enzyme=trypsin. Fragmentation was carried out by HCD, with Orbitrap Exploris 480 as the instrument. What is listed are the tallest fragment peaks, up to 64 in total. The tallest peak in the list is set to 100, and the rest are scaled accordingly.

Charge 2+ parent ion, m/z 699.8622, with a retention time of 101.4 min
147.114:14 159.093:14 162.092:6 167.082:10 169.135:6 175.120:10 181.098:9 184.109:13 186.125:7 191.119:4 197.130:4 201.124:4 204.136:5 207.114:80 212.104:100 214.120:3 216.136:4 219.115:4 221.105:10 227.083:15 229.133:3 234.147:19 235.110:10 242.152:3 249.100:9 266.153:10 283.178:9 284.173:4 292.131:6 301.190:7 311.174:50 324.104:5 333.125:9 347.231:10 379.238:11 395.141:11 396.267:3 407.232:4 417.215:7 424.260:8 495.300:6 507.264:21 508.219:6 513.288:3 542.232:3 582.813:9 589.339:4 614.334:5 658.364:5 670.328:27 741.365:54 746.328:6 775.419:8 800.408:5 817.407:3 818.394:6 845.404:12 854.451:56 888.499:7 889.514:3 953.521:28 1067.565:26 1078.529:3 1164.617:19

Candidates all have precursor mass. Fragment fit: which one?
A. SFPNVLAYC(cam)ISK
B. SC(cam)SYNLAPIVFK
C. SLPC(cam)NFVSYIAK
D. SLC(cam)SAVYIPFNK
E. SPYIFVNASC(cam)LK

SFPNVLAYC(cam)ISK, listed as A.

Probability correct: 99%
Peaks accounted for: 147.114 (y1), 234.147 (y2), 347.231 (y3), 507.264 (y4), 670.328 (y5), 741.365 (y6), 854.451 (y7), 953.521 (y8), 1067.565 (y9), 1164.617 (y10), 582.813 (y10^2), 235.110 (b2), 658.364 (b6), 216.136 (y2-H2O), 207.114 (a2), 184.109 (int(PN-CO)), 186.125 (int(NV-CO)), 201.124 (int(IS)), 212.104 (int(PN)), 214.120 (int(NV)), 311.174 (int(PNV)), 324.104 (int(YC(cam))), 395.141 (int(AYC(cam))), 424.260 (int(PNVL)), 495.300 (int(PNVLA))